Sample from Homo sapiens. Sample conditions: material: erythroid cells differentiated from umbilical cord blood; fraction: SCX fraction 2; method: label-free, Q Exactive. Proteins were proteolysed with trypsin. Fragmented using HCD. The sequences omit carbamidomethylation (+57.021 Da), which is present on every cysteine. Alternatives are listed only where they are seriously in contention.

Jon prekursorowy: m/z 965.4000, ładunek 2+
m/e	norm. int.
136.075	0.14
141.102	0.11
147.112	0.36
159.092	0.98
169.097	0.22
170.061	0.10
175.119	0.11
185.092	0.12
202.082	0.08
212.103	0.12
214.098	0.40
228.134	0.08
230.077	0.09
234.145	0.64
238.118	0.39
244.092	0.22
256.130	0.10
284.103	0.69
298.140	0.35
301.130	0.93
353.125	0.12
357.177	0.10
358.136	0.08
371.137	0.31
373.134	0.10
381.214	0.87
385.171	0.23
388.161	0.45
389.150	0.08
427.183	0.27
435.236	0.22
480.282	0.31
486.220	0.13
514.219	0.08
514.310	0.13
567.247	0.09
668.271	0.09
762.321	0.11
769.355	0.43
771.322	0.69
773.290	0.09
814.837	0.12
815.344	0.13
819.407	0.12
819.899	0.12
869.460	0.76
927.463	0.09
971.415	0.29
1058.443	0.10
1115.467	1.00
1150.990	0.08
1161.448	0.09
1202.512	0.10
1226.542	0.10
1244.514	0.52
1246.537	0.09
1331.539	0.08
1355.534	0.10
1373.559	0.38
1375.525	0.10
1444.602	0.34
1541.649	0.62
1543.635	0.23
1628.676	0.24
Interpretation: WNSPAEEGSSDCEVFSK via the M+1 peak
Certainty: 0.90
Mods: only the fixed ones
Formula: C81H117N21O32S
Calculated monoisotopic mass: 1927.7894 Da
Explained intensity: 74%
Cleavages seen: 13 of 16
Protein: Heat shock 70 kDa protein 4 (HSPA4, P34932)
Location: 406-422
Species: Homo sapiens
Neutral mass: 1928.785 Da (M+1 peak)
Interpreted peaks: internal-PA-28 = 141.102 | y1 = 147.112 | imm W = 159.092 | internal-PA = 169.097 | internal-SP = 185.092 | internal-NS = 202.082 | y2 = 234.145 | internal-SPA-18 = 238.118 | internal-SPA = 256.130 | b2-17 = 284.103 | internal-PAE = 298.140 | b2 = 301.130 | b3-17 = 371.137 | y3 = 381.214 | internal-SPAE = 385.171 | b3 = 388.161 | internal-CEV = 389.150 | internal-PAEE = 427.183 | y4 = 480.282 | b6-17 = 668.271 | y14-18^2+ = 762.321 | y6 = 769.355 | y14^2+ = 771.322 | y15^2+ = 814.837 | y15^2+ M+1 = 815.344 | y8 = 971.415 | y9 = 1058.443 | y10 = 1115.467 | y11 = 1244.514 | y12-18 = 1355.534 | y12 = 1373.559 | y13 = 1444.602 | y14 = 1541.649 | y15 = 1628.676